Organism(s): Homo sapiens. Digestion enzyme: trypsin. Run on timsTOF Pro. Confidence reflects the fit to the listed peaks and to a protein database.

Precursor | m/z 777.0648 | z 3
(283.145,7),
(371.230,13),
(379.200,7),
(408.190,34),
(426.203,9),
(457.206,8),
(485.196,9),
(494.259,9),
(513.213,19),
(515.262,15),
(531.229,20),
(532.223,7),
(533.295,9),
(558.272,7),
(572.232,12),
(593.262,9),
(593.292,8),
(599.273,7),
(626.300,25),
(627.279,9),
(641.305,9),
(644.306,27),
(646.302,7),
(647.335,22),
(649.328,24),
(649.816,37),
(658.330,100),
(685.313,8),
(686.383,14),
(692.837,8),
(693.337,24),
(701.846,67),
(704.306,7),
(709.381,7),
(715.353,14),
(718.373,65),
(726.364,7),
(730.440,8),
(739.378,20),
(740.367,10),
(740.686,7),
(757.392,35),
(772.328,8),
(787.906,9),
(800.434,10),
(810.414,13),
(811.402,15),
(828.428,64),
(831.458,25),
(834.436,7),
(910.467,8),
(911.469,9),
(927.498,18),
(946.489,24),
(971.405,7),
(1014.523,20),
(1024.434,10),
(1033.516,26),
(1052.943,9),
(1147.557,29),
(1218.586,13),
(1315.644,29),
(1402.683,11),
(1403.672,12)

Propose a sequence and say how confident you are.
ENC[Propionamide]LILAVSPANSDLANSDALK - firm, 99%

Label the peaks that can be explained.
658.330 [y13^2], 701.846 [y14^2], 718.373 [y7], 828.428 [b7], 649.816 [y13-NH3^2], 757.392 [b6], 1147.557 [y11], 1315.644 [y13], 644.306 [b5], 1033.516 [y10], 626.300 [b5-H2O], 831.458 [y8], 946.489 [y9], 693.337 [y14-NH3^2], 649.328 [y13-H2O^2], 647.335 [y6], 1014.523 [b9], 531.229 [b4], 739.378 [b6-H2O], 513.213 [b4-H2O], 927.498 [b8], 811.402 [b7-NH3], 515.262 [int NC[Propionamide]LI], 371.230 [int LAVS], 810.414 [b7-H2O], 1218.586 [y12], 1402.683 [y14], 800.434 [a7], 740.367 [b6-NH3], 627.279 [b5-NH3], 485.196 [int PANSD], 911.469 [b8-NH3 M+1], 533.295 [y5], 692.837 [y14-H2O^2], 910.467 [b8-NH3], 834.436 [y17-H2O^2]